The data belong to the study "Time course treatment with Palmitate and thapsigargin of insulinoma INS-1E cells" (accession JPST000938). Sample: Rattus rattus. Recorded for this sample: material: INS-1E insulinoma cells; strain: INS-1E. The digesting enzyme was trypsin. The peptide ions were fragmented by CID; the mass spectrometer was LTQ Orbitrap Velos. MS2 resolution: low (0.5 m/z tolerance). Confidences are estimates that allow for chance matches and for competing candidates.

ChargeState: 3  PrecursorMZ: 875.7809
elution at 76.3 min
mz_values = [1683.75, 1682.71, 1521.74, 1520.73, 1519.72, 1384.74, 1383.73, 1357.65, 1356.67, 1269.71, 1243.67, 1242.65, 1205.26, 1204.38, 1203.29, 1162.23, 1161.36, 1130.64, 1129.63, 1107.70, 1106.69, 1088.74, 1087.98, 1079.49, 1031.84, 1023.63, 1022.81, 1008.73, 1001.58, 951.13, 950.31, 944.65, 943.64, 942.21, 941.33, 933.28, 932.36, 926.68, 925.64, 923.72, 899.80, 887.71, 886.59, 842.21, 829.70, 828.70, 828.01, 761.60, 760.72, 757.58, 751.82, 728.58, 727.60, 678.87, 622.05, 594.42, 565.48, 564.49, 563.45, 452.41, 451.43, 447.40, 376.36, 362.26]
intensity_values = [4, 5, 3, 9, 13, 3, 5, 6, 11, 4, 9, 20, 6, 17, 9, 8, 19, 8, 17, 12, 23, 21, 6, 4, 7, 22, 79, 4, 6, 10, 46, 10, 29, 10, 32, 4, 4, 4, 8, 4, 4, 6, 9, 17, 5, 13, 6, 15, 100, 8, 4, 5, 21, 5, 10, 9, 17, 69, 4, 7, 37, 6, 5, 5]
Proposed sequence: (itraq8)-AAFYEDQINYYDTYIK(itraq8)
ID confidence: 0.99
Calculated monoisotopic mass: 2624.3260 Da
Precursor error: -1.9 ppm
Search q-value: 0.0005
Protein: IQ motif containing GTPase activating protein 2 (Iqgap2, A0A8I6AM38)
Residues: 1432-1447
Measured neutral mass: 2624.321 Da
Ions assigned:
- 376.36: b1
- 447.40: b2
- 451.43: y1
- 452.41: y1 iso1
- 564.49: y2
- 565.48: y2 iso1
- 594.42: b3
- 622.05: b8(2+)
- 678.87: b9(2+)
- 727.60: y3
- 728.58: y3 iso1
- 757.58: b4
- 760.72: b10(2+)
- 828.70: y4
- 829.70: y4 iso1
- 842.21: b11(2+)
- 886.59: b5
- 887.71: b5 iso1
- 899.80: b12(2+)
- 925.64: y5-18
- 926.68: y5-18 iso1
- 941.33: b13-18(2+)
- 943.64: y5
- 944.65: y5 iso1
- 950.31: b13(2+)
- 1001.58: b6
- 1022.81: b14-18(2+)
- 1031.84: b14(2+)
- 1106.69: y6
- 1107.70: y6 iso1
- 1129.63: b7
- 1130.64: b7 iso1
- 1242.65: b8
- 1243.67: b8 iso1
- 1269.71: y7
- 1356.67: b9
- 1357.65: b9 iso1
- 1383.73: y8
- 1384.74: y8 iso1
- 1519.72: b10
- 1520.73: b10 iso1